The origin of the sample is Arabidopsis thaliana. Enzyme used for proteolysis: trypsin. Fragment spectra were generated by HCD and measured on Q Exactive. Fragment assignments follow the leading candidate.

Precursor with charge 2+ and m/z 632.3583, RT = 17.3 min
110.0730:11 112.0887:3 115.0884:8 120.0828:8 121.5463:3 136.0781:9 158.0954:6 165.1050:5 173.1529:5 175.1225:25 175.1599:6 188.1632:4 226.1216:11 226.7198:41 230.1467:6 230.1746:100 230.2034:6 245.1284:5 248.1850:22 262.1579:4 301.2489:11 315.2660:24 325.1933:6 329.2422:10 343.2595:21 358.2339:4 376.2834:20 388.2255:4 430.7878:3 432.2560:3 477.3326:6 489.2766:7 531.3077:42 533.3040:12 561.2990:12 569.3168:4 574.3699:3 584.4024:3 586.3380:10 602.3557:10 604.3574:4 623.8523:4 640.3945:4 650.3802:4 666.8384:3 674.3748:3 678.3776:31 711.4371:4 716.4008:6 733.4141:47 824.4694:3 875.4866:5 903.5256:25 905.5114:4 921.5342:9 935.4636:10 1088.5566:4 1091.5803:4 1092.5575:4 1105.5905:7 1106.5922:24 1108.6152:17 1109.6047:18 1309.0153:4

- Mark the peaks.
  175.1225	y_1
262.1579	y_2
489.2766	y_4
586.3380	y_5
733.4141	y_6
935.4636	y_8
329.2422	b_1
531.3077	b_3
678.3776	b_4
158.0954	y_1-NH3
245.1284	y_2-NH3
569.3168	y_5-NH3
716.4008	y_6-NH3
301.2489	a_1
650.3802	a_4
623.8523	parent-NH3++
325.1933	internal PQV
112.0887	R-NH3 immonium
120.0828	F immonium
230.1746	intact tag

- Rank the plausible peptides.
  1. [TMT6plex]-VSDFPQVSR [almost certain, 99%]

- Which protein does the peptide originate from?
  Eukaryotic translation initiation factor 4B2 (EIF4B2, Q9SAD7), residues 151 to 159; it is shared, with other genes numbering 1.